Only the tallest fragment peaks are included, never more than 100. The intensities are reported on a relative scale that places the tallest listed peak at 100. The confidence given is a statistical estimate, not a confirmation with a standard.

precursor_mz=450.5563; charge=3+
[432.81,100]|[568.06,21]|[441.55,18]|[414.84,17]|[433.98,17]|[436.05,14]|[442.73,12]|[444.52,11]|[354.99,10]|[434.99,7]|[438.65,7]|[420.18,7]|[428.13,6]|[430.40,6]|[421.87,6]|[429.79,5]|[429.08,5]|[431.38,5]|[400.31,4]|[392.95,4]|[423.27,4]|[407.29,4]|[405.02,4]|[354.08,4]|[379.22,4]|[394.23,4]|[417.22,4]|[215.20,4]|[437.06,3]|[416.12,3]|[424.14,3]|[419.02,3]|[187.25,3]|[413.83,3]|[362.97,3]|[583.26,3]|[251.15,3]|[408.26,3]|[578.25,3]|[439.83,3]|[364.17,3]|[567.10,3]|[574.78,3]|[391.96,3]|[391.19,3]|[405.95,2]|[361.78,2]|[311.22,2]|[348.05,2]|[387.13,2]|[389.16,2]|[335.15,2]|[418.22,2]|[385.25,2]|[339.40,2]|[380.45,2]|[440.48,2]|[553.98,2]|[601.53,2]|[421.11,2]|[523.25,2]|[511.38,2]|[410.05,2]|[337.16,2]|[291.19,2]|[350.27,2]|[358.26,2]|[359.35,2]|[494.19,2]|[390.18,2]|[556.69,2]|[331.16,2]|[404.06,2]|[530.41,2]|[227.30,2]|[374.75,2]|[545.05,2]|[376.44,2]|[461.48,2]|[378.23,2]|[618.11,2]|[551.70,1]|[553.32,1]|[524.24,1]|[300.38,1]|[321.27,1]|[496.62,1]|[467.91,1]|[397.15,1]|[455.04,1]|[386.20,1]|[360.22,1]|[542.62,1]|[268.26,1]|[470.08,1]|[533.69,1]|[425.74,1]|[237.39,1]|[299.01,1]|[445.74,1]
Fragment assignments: b2 +SY = 251.15
Candidate: SYIS[+79.9663]FDILRR [0.55] / S[+79.9663]YISFDILRR [0.25] / anything else [0.20]
These differ only in where the modification sits.
Observed mass: 1348.647 Da

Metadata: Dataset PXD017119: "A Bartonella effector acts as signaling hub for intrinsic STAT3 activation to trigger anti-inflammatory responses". The sample comes from Mus musculus. Reduction/alkylation, Lys-C and trypsin digestion, C18 desalting, TiO2 phosphopeptide enrichment, LC-MS/MS on LTQ Orbitrap Elite. Conditions of this sample: strain: JAWS II; extract: TiO2 phosphopeptide enrichment. Source instrument: LTQ Orbitrap Elite. Fragment tolerance: 0.5 m/z.